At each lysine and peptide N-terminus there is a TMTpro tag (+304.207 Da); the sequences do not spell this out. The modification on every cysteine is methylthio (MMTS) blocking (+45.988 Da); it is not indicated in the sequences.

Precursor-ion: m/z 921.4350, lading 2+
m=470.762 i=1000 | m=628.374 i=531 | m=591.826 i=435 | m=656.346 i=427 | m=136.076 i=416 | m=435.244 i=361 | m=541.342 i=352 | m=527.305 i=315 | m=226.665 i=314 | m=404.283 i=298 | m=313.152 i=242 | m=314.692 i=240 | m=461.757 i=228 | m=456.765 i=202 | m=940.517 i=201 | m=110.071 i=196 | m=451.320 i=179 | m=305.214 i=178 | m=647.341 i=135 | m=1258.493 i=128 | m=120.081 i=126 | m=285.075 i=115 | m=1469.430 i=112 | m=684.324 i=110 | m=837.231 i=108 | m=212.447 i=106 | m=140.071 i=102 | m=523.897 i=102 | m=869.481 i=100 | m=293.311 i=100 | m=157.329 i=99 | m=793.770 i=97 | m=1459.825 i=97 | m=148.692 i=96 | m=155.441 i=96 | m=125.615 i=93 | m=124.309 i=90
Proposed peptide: VHSPSGALEECYVT
Posterior probability: 99%
Modifications: only the fixed ones | Formula: C73[13C]7H125N17[15N]2O26S2 | Mass error: -5.7 ppm | Intensity explained: 62% | Cleavages seen: 8 of 13 | Specificity: one end was not made by the enzyme | Order not shown by the fragments: P4-G6, C11-T14
Matched peaks:
| m/z | ion |
|---|---|
| 470.762 | b7++ |
| 628.374 | b3+ |
| 591.826 | b9++ |
| 656.346 | b10++ |
| 136.076 | immonium Y |
| 541.342 | b2+ |
| 527.305 | b8++ |
| 404.283 | b1+ |
| 313.152 | PSGA internal |
| 461.757 | b7-H2O++ |
| 940.517 | b7+ |
| 110.071 | immonium H |
| 305.214 | whole tag |
| 647.341 | b10-H2O++ |
| 869.481 | b6+ |

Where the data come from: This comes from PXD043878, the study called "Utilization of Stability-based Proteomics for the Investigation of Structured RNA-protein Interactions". Taxon: Homo sapiens. Conditions of this sample: strain: LNCaP; material: nuclear lysate. Protease for the digest: trypsin. Fragmentation by HCD; spectra measured on Orbitrap Exploris 480.